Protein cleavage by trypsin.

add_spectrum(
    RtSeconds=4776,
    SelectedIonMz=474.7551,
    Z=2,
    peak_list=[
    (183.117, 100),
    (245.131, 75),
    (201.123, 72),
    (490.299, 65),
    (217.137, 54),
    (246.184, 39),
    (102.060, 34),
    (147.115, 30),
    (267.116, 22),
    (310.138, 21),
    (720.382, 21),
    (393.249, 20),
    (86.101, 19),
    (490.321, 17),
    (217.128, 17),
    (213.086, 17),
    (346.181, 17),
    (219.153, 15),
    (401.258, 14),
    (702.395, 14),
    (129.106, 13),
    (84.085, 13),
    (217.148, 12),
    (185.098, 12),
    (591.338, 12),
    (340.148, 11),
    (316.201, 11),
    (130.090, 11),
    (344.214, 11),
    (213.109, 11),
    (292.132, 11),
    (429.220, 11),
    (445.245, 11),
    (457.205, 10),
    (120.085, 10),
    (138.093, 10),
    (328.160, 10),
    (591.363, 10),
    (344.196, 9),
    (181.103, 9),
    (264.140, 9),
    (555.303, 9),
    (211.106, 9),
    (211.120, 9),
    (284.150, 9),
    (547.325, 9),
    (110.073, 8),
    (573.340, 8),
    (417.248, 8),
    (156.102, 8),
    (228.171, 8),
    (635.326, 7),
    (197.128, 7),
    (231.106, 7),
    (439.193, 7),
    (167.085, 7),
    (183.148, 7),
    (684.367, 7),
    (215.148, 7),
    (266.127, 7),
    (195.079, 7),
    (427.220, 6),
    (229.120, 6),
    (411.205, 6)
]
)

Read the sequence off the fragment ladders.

The precursor appears at m/z 474.7551 with charge 2+; its neutral mass is 947.496 Da.

For the y series, read from the C-terminus and start from water plus a proton (19.018):
y1 147.115: +128.097 = K
y2 246.184: +99.069 = V
y3 393.249: +147.065 = F
y4 490.299: +97.050 = P
y5 591.338: +101.039 = T
y6 720.382: +129.044 = E
End of the y ladder to MH+: 228.12 = a gap that fits D + L/I, or E + V (order open)

Sequence with mass gaps: [228.12 Da]ETPFVK.

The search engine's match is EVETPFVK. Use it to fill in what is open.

Gap 228.12 -> EV (228.111)
Total: 947.496 Da calculated, 947.496 Da from the precursor.

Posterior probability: 0.85
Other possibilities: DIETPFVK (prob. 0.15)
Identified fragments (top candidate):
201.123: a2
490.299: y4
246.184: y2
147.115: y1
720.382: y6
393.249: y3
702.395: y6-18
591.338: y5
340.148: b3-18
445.245: int TPFV
344.196: int PFV
211.106: b2-18
573.340: y5-18
228.171: y2-18
427.220: int VETP
229.120: b2